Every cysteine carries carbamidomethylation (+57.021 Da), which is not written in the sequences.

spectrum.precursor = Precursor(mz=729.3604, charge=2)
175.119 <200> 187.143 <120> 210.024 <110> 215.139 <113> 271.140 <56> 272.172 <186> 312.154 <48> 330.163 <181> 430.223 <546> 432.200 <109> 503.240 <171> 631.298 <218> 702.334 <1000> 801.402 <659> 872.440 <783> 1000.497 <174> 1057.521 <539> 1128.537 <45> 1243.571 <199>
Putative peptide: ITDAGQAVAQACPR (firm, 98%)
PTMs: only the fixed ones
Formula: C59H100N20O21S
Monoisotopic mass: 1456.7093 Da
Mass error: -2.1 ppm
Explained intensity: 87%
Cleavages seen: 12 of 13
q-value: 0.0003
Source protein: Quinoprotein glucose dehydrogenase (gcd, Q88MX4)
Position in protein: 294-307
Protein's organism: Pseudomonas putida
Observed mass: 1456.706 Da
Marked peaks:
* 175.119 = y1
* 187.143 = a2
* 215.139 = b2
* 271.140 = internal AQA
* 272.172 = y2
* 312.154 = b3-H2O
* 330.163 = b3
* 432.200 = y3
* 503.240 = y4
* 631.298 = y5
* 702.334 = y6
* 801.402 = y7
* 872.440 = y8
* 1000.497 = y9
* 1057.521 = y10
* 1243.571 = y12

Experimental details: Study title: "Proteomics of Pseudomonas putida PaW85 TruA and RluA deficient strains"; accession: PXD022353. The analysed material came from Pseudomonas putida KT2440. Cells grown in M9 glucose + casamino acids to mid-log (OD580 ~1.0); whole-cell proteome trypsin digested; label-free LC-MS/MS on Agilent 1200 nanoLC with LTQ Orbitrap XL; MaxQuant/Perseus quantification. The sample: strain: PaW85 (KT2440 isogenic); material: whole cells; genotype: wild type; medium: M9 glucose + casamino acids; time: mid-log phase. Proteins were proteolysed with trypsin. Instrument for these spectra: LTQ Orbitrap XL.